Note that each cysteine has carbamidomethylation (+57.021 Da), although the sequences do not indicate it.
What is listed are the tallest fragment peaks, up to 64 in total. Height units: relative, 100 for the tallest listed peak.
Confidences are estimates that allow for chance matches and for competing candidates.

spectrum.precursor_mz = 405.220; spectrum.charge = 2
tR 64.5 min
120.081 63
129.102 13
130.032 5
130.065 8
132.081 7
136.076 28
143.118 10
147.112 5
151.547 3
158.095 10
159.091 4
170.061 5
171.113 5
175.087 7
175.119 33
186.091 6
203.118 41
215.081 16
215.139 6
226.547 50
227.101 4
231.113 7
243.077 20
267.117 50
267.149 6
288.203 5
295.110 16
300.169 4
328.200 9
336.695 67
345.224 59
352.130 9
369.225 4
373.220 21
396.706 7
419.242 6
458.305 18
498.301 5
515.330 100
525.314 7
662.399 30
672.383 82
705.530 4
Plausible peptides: {"M(ox)FGIGIR": "99%"}
Modified residues: oxidation on M1 | Molecular formula: C36H60N10O9S | Theoretical neutral mass: 808.4265 Da | Share of listed intensity explained: 53% | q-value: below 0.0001 | Protein match: Zn-dependent protease-like protein (Ferpe_1909, H9UEL5) | Measured neutral mass: 808.425 Da | Order taken from the database: none
Fragment annotation: immonium F = 120.081; internal GI-CO = 143.118; y1-NH3 = 158.095; internal GI = 171.113; y1 = 175.119; b2-CH4SO = 231.113; a2 = 267.117; y2 = 288.203; b2 = 295.110; y3-NH3 = 328.200; y3 = 345.224; b3 = 352.130; precursor-CH4SO 2+ = 373.220; precursor-NH3 2+ = 396.706; y4 = 458.305; y5-NH3 = 498.301; y5 = 515.330; y6 = 662.399

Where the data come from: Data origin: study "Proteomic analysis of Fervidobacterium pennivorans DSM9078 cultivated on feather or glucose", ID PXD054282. Organism: Fervidobacterium pennivorans DSM 9078. Digestion was done with trypsin. Recorded on Orbitrap Exploris 480.